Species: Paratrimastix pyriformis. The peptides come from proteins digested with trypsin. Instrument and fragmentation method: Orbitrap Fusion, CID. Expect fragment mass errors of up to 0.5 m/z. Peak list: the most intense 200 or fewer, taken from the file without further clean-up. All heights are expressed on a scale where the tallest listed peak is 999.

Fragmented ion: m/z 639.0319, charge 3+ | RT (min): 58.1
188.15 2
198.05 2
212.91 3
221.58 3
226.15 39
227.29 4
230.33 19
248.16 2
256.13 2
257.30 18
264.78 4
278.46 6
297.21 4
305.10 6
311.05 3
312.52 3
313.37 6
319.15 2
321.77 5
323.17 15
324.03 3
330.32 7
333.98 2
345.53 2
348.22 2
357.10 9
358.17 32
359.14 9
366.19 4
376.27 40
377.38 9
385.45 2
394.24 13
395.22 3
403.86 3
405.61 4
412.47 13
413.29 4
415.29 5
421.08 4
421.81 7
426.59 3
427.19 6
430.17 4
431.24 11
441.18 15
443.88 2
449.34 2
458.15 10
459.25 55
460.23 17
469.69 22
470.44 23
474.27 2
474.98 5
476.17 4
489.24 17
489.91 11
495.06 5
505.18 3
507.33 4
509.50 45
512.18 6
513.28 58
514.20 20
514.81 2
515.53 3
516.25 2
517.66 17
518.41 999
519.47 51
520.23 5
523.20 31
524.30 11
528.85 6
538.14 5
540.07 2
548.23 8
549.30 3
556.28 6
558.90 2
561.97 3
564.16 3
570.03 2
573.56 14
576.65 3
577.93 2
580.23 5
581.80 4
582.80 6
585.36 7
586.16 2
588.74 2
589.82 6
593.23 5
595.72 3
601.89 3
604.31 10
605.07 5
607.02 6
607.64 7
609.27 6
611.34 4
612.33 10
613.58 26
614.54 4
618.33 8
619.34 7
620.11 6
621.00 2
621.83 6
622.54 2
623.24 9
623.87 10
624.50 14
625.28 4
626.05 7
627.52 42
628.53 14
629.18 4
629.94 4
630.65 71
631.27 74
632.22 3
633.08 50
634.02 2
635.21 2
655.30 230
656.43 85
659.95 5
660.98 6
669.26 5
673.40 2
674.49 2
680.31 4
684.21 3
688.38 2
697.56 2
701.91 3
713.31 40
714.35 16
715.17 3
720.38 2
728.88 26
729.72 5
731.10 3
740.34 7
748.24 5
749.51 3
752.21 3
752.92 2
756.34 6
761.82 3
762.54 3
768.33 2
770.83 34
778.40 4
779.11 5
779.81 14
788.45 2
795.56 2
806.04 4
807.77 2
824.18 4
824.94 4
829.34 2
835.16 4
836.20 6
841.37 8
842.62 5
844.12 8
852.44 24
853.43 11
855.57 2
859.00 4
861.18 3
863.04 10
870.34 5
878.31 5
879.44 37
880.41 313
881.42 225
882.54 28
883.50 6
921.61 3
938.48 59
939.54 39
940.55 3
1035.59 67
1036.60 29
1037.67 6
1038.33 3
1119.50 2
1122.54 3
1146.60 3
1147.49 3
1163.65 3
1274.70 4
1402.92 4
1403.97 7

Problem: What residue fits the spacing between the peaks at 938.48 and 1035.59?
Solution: The gap equals 97.11 and corresponds to proline (P), which has a residue mass of 97.05.

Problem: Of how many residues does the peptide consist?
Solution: Length: 13 residues.

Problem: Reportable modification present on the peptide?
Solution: Yes: a TMT 6/10/11-plex tag on the N-terminus and a TMT 6/10/11-plex tag on K13.

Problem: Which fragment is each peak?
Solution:
376.27  y1 +K(tmt)
513.28  y2 +H
713.31  y4 +AE
938.48  y6 +PQ
469.69  y6++
1035.59  y7 +P
518.41  y7++
631.27  y9++ +PQ
728.88  y11++ +PV
459.25  b2 +(tmt)-QT
655.30  b4 +PV
880.41  b6 +PQ
633.08  prec-H2O+++
377.38  y1 M+1
460.23  b2 M+1
514.20  y2 M+1
656.43  b4 M+1
714.35  y4 M+1
881.42  b6 M+1
939.54  y6 M+1
1036.60  y7 M+1

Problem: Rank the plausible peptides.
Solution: (tmt)-QTPVPQPPQAEHK(tmt), 99%

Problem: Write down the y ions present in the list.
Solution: y1, y2, y4, y6, y7, y9 and y11.

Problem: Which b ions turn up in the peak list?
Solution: b2, b4 and b6.